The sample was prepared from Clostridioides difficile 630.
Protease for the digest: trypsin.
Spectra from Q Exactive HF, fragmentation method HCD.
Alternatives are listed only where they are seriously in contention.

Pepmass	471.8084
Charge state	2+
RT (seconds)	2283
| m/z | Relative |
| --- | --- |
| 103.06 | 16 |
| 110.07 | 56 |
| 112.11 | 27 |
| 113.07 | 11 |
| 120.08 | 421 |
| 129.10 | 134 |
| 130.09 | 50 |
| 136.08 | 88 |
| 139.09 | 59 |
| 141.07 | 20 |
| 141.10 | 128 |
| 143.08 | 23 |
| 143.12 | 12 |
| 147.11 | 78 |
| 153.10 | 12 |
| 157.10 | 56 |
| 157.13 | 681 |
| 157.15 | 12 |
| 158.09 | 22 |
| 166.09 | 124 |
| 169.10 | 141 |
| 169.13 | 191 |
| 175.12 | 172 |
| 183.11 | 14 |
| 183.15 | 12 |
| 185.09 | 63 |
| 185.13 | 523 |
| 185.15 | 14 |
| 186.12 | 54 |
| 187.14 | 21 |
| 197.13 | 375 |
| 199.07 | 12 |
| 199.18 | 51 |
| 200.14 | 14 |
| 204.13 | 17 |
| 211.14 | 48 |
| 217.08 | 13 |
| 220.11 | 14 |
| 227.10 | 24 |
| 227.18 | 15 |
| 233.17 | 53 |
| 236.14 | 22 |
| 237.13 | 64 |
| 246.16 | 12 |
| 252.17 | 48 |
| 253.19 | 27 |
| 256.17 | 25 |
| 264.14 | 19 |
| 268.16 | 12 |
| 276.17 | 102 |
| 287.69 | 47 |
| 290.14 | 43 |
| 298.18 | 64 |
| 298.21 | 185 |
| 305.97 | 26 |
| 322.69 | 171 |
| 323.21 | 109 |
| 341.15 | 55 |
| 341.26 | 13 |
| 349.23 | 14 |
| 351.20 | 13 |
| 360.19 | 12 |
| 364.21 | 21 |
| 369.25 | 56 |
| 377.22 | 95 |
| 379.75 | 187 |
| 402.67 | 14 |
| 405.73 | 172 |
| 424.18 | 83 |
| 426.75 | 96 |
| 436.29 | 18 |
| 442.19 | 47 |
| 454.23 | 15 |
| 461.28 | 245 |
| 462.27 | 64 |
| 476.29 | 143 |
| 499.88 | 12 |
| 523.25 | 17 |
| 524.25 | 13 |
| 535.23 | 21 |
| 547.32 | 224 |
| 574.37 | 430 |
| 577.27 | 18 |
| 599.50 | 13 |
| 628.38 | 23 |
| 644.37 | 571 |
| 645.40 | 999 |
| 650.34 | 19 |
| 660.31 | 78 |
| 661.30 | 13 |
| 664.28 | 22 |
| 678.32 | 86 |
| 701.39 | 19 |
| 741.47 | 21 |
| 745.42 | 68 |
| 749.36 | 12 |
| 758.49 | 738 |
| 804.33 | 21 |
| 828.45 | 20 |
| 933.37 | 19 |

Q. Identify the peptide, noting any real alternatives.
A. {"ALLALK(+57.02)TR": "90%"}

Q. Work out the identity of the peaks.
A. 157.13 = a_2 | 158.09 = y_1-NH3 | 175.12 = y_1 | 185.13 = b_2 | 199.18 = internal LL-CO | 227.18 = internal LL | 276.17 = y_2 | 287.69 = y_4(2+) | 298.21 = b_3 | 323.21 = y_5(2+) | 341.26 = a_4 | 369.25 = b_4 | 379.75 = y_6(2+) | 436.29 = y_7(2+) | 461.28 = y_3 | 574.37 = y_4 | 628.38 = y_5-NH3 | 645.40 = y_5 | 741.47 = y_6-NH3 | 758.49 = y_6

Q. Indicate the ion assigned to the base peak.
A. m/z 645.40 represents y_5, namely the last 5 residues (ALKTR), charge 1+.

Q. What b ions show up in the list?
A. b2, b3 and b4.

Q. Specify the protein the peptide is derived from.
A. Aldehyde-alcohol dehydrogenase (adhE1, Q184F6), residues 129 to 136.

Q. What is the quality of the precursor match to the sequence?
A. m/z (calc) = 471.8084; error = 0.0 ppm.